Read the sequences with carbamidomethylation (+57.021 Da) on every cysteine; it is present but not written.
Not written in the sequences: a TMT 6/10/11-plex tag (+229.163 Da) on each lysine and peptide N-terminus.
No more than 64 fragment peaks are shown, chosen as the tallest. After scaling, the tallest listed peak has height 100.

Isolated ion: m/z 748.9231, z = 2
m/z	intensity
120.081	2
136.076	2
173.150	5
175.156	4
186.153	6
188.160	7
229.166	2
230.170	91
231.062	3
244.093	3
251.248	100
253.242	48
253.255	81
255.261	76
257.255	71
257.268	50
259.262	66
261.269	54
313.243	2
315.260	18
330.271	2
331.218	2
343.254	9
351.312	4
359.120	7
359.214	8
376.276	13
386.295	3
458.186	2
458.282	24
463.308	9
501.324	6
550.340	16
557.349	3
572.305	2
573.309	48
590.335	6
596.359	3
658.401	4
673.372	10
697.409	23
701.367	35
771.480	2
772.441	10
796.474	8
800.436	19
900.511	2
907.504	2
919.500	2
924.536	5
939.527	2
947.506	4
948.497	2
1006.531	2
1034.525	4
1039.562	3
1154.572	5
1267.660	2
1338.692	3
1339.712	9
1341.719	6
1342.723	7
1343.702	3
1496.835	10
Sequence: IDDQVFSSK
Chance of being right: 99%
Molecular formula: C61[13C]8H111N13[15N]2O21 | Share of listed intensity explained: 35% | Cleavages seen: 8 of 8 | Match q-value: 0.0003 | Taxon: Mytilus galloprovincialis
Fragment matches: {"120.081": "immonium F", "230.170": "cleaved tag", "315.260": "a1", "343.254": "b1", "359.120": "internal-DDQ", "376.276": "y1", "458.186": "internal-DDQV", "458.282": "b2", "463.308": "y2", "550.340": "y3", "573.309": "b3", "673.372": "a4", "697.409": "y4", "701.367": "b4", "772.441": "a5", "796.474": "y5", "800.436": "b5", "907.504": "y6-NH3", "924.536": "y6", "947.506": "b6", "1039.562": "y7", "1496.835": "precursor"}

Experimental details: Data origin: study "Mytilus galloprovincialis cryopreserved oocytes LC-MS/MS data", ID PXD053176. The sample is from Mytilus galloprovincialis. Sample details: material: oocytes; multiplexed conditions: seawater control, DMSO 1.5 M, ethylene glycol 1.5 M, each cryoprotectant with flash freezing or monitored slow freezing; fraction: 4. Digestion enzyme: trypsin. Measured on LTQ Orbitrap Elite.